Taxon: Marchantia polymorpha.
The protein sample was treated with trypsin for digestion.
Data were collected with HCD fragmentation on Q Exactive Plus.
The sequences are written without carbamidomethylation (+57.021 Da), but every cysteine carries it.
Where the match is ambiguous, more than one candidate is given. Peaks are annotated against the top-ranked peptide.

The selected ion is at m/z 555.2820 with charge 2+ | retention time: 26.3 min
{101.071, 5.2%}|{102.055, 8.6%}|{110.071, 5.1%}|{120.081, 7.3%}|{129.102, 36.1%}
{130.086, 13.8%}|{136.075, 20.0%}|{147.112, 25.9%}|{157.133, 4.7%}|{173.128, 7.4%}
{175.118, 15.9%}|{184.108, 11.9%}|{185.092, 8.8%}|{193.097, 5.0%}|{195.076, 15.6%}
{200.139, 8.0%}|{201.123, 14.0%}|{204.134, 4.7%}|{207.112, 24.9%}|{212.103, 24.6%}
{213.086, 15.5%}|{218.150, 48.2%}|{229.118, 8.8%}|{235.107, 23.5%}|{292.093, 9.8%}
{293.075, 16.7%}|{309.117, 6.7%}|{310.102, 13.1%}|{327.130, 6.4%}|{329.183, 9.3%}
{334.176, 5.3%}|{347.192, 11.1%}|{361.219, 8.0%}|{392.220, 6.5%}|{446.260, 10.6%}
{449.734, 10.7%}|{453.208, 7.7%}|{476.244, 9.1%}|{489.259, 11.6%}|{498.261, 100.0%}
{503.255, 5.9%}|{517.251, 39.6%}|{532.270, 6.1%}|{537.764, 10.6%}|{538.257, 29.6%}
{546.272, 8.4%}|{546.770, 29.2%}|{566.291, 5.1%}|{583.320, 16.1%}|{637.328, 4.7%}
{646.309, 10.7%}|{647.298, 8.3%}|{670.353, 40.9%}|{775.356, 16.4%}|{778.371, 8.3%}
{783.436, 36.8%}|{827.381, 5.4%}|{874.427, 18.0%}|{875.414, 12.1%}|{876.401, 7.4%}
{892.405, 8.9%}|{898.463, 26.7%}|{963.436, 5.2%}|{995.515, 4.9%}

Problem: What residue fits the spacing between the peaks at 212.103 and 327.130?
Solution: It works out to 115.027, which fits aspartate (D) (residue mass 115.027).

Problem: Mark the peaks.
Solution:
ion	m/z
y1+	147.112
y2+	218.150
y3+	347.192
y4+	446.260
y5+	583.320
y6+	670.353
y7+	783.436
y7++	392.220
y8+	898.463
y8++	449.734
y9+	995.515
y9++	498.261
b2+	212.103
b3+	327.130
y1-H2O+	129.102
y1-NH3+	130.086
y2-H2O+	200.139
y2-NH3+	201.123
y3-H2O+	329.183
y5-NH3+	566.291
y9-H2O++	489.259
b2-NH3+	195.076
b3-H2O+	309.117
b3-NH3+	310.102
a2+	184.108
precursor-H2O++	546.272
precursor-NH3++	546.770
int PD-CO	185.092
int PD	213.086
int DL	229.118
int DLSH	453.208
imm(E)	102.055
imm(H)	110.071

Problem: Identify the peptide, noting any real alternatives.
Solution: NPDLSHVEAK 0.99

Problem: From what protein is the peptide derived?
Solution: NAC-A/B domain-containing protein (AXG93_1406s1270, A0A176W222), residues 135 to 144.

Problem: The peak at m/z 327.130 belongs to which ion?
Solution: m/z 327.130 represents b3+, namely the first 3 residues (NPD), charge 1+.

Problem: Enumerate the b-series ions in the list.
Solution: b2 and b3.

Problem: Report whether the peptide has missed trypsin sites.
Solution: None were missed.